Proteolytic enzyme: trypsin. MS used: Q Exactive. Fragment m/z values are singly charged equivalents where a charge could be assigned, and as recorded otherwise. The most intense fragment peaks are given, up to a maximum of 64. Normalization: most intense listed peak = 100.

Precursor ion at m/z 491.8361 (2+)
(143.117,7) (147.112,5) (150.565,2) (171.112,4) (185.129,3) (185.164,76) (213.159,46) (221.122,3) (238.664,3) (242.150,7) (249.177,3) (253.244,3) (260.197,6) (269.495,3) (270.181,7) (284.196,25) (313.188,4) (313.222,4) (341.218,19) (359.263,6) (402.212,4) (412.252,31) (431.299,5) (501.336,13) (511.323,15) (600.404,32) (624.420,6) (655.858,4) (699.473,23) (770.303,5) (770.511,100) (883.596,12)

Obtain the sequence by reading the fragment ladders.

With a charge of 2+, the precursor at m/z 491.8361 amounts to 981.658 Da as a neutral molecule.

y ions: C-terminus first, starting mass water plus a proton (19.018):
y1 147.112: +128.094 = K
y2 260.197: +113.085 = L/I
y3 359.263: +99.066 = V
y5 501.336: +142.073 = possibly A + A
y6 600.404: +99.068 = V
y7 699.473: +99.069 = V
y8 770.511: +71.038 = A
y9 883.596: +113.085 = L/I
Spacing between the final y ion and MH+: 99.07 = V

The b ladder begins at 1.007 (a proton) and is read from the N-terminus:
b2 213.159: +212.152 = tentatively L/I + V, order unknown
b3 284.196: +71.037 = A

These singly charged ions give only part of the sequence: VLAVV[142.073 Da]VLK. Each L may be isoleucine.

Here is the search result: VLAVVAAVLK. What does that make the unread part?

AA weighs 142.074, for the gap of 142.073.
Its calculated mass is 981.659 Da, and the precursor gives 981.658.

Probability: 0.99
Assigned peaks:
mz,ion
147.112,y1
260.197,y2
359.263,y3
501.336,y5
600.404,y6
699.473,y7
770.511,y8
883.596,y9
213.159,b2
284.196,b3
185.164,a2
143.117,internal-AV-CO
171.112,internal-AV
185.129,internal-LA
242.150,internal-VAA
270.181,internal-AVV
341.218,internal-AVVA